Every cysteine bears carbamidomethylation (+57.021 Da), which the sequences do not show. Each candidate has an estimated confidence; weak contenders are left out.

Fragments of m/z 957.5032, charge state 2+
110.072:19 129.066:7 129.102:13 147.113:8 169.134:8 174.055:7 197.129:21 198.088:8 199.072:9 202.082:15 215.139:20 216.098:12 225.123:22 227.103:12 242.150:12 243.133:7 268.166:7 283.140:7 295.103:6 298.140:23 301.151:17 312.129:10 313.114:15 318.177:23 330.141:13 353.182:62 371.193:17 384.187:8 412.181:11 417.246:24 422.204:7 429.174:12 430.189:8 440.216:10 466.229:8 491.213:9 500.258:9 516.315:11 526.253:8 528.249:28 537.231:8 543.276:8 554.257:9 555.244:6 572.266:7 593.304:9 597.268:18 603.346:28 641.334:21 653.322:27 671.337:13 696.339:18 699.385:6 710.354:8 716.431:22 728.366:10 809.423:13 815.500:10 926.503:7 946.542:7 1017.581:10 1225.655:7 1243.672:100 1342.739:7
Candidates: {"ELQSNVPEAMVLSVVGNK": "99%"}
Elemental formula: C82H140N22O28S
Monoisotopic mass: 1912.9928 Da
Share of listed intensity explained: 72%
Bond coverage: 13 of 17
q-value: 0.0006
Precursor neutral mass: 1912.992 Da
Order not shown by the fragments: E1-L2, S4-N5, P7-E8, G16-N17
Ion assignments:
110.072 19 n/a
129.066 7 n/a
129.102 13 y1-H2O+
147.113 8 y1+
169.134 8 internal VP-CO
174.055 7 n/a
197.129 21 internal VP
198.088 8 internal QS-H2O
199.072 9 n/a
202.082 15 internal SN
215.139 20 a2+
216.098 12 internal QS
225.123 22 b2-H2O+
227.103 12 internal PE
242.150 12 internal LQ
243.133 7 b2+
268.166 7 n/a
283.140 7 n/a
295.103 6 n/a
298.140 23 internal PEA
301.151 17 y3-NH3+
312.129 10 internal QSN-H2O
313.114 15 n/a
318.177 23 y3+
330.141 13 internal QSN
353.182 62 b3-H2O+
371.193 17 b3+
384.187 8 n/a
412.181 11 n/a
417.246 24 y4+
422.204 7 n/a
429.174 12 n/a
430.189 8 n/a
440.216 10 b4-H2O+
466.229 8 n/a
491.213 9 n/a
500.258 9 n/a
516.315 11 y5+
526.253 8 n/a
528.249 28 internal PEAMV
537.231 8 n/a
543.276 8 n/a
554.257 9 b5-H2O+
555.244 6 b5-NH3+
572.266 7 b5+
593.304 9 n/a
597.268 18 n/a
603.346 28 y6+
641.334 21 internal PEAMVL
653.322 27 b6-H2O+
671.337 13 b6+
696.339 18 n/a
699.385 6 n/a
710.354 8 n/a
716.431 22 y7+
728.366 10 n/a
809.423 13 n/a
815.500 10 y8+
926.503 7 n/a
946.542 7 y9+
1017.581 10 y10+
1225.655 7 y12-H2O+
1243.672 100 y12+
1342.739 7 y13+

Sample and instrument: Species listed for the study: Spodoptera frugiperda and Trichoplusia ni. Sample details: strain: Sf21; material: cells; extract: tryptic peptides, high pH reversed-phase prefractionated; method: MaxQuant Andromeda peak list, HCD FTMS. Protease: trypsin. Fragment m/z values are singly charged equivalents where a charge could be assigned, and as recorded otherwise.